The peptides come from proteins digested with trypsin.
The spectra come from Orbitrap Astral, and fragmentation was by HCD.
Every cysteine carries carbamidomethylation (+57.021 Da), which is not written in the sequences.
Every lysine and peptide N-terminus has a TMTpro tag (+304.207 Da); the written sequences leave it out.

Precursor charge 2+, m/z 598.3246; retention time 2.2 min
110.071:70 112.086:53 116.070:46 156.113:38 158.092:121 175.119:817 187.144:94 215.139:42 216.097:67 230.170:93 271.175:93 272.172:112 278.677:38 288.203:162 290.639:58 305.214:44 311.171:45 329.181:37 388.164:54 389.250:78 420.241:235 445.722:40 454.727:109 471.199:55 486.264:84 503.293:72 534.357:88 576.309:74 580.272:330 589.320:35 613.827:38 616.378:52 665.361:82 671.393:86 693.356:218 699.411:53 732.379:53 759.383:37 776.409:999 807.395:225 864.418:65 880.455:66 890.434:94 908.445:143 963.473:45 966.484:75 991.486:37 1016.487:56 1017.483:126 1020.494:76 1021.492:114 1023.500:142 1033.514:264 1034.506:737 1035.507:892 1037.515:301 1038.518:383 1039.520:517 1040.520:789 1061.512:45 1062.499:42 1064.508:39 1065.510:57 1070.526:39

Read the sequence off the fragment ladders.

The precursor sits at m/z 598.3246 with charge 2+, so the neutral mass is 1194.635 Da.

y series (read from the C-terminus; start 19.018, water plus a proton):
y1 175.119: +156.101 = R
y2 288.203: +113.084 = L/I
y3 389.250: +101.047 = T
y4 503.293: +114.043 = N
y5 616.378: +113.085 = L/I
y6 776.409: +160.031 = C(+57.02)
The whole peptide (MH+) lies 419.23 above the last y ion, matching D with the terminal +304.21

b series, N-terminal end first, starting from the mass of a proton (1.007):
b1 420.241: +419.234 = D with the terminal +304.21
b2 580.272: +160.031 = C(+57.02)
b3 693.356: +113.084 = L/I
b4 807.395: +114.039 = N
b5 908.445: +101.050 = T
The whole peptide (MH+ - H2O) lies 269.19 above the last b ion, matching a gap that may be L/I + R (this step gives no order)

The peptide that matches is DCINTIR, with a calculated mass of 1194.635 Da. The mass differences alone cannot distinguish L from I.

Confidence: confident, 99%
Peak assignments:
- 112.09: immonium R-NH3
- 158.09: y1-NH3
- 175.12: y1
- 271.18: y2-NH3
- 288.20: y2
- 305.21: tag ion
- 311.17: internal INT-H2O
- 329.18: internal INT
- 388.16: internal CIN
- 389.25: y3
- 420.24: b1
- 486.26: y4-NH3
- 503.29: y4
- 580.27: b2
- 589.32: p-H2O++
- 616.38: y5
- 665.36: a3
- 693.36: b3
- 759.38: y6-NH3
- 776.41: y6
- 807.40: b4
- 880.46: a5
- 890.43: b5-H2O
- 908.45: b5